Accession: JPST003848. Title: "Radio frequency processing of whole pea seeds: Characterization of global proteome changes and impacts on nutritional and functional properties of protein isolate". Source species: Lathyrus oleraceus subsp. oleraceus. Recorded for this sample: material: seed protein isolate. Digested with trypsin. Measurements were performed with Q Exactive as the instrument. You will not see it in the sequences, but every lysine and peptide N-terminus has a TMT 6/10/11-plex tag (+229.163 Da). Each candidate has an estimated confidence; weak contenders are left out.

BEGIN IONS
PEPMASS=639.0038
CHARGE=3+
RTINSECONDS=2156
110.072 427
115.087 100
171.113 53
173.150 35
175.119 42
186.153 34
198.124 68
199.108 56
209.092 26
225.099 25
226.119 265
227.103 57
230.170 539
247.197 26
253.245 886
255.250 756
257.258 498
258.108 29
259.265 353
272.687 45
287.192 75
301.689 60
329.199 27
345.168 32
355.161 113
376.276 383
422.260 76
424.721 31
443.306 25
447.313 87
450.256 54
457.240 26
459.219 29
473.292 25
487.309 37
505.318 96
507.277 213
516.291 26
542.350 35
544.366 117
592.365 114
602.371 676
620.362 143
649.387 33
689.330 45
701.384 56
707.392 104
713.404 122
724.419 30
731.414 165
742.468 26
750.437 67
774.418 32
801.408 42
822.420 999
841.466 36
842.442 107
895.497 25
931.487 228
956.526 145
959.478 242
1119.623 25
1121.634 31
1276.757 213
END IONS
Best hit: GYGLSDHPQEPEK
Match confidence: 0.99
Monoisotopic mass: 1913.9889 Da; Explained intensity: 59%; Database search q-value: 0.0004; Taxon: Pisum sativum; Neutral mass: 1913.990 Da
Ions assigned: 110.072 -> immonium H, 171.113 -> int(GL), 198.124 -> int(PQ-CO), 199.108 -> int(EP-CO), 209.092 -> int(EP-H2O), 226.119 -> int(PQ), 227.103 -> int(EP), 230.170 -> tag ion, 258.108 -> int(QE), 287.192 -> b1, 301.689 -> y3^2, 355.161 -> int(PQE), 376.276 -> y1, 422.260 -> a2, 450.256 -> b2, 487.309 -> y2-H2O, 505.318 -> y2, 507.277 -> b3, 592.365 -> a4, 602.371 -> y3, 620.362 -> b4, 707.392 -> b5, 713.404 -> y4-H2O, 731.414 -> y4, 822.420 -> b6, 841.466 -> y5-H2O, 842.442 -> y5-NH3, 931.487 -> a7, 956.526 -> y6, 959.478 -> b7